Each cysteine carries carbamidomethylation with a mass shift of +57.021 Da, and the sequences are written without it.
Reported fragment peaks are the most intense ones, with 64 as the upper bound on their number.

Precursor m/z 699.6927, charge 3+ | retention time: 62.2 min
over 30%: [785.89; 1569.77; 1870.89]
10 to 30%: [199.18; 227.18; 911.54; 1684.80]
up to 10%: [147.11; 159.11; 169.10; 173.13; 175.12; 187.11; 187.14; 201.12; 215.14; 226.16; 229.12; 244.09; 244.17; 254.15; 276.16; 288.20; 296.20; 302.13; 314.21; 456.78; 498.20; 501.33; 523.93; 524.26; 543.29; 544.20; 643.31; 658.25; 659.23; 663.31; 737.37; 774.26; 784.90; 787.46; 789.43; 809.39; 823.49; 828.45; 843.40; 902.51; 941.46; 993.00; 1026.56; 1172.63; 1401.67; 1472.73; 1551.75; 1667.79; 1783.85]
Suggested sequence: LLSVDPAN[-17.0265]YDDAPLEGIRR
Conf.: more likely than not
Precursor neutral mass: 2096.056 Da
Matched peaks:
int SV-CO	159.11
int PA	169.10
int LS-CO	173.13
y_1	175.12
int SV	187.11
a_2	199.18
int LS	201.12
b_2	227.18
b_3-H2O	296.20
int SVD	302.13
b_3	314.21
y_4	501.33
int PAN[-17.0265]YDD	659.23
y_7-NH3	823.49
y_8	911.54
y_9	1026.56
y_12	1401.67
y_13	1472.73
y_14-H2O	1551.75
y_14	1569.77
y_15-NH3	1667.79
y_15	1684.80
y_16	1783.85
y_17	1870.89

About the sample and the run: The material is from Sordaria macrospora. Sample details: strain: R19027 (wild type); genotype: wild type; genome: PRJNA391581; material: mycelium; time: 7 days; medium: BMM liquid medium; method: trypsin digestion, pH 8. Digestion: trypsin.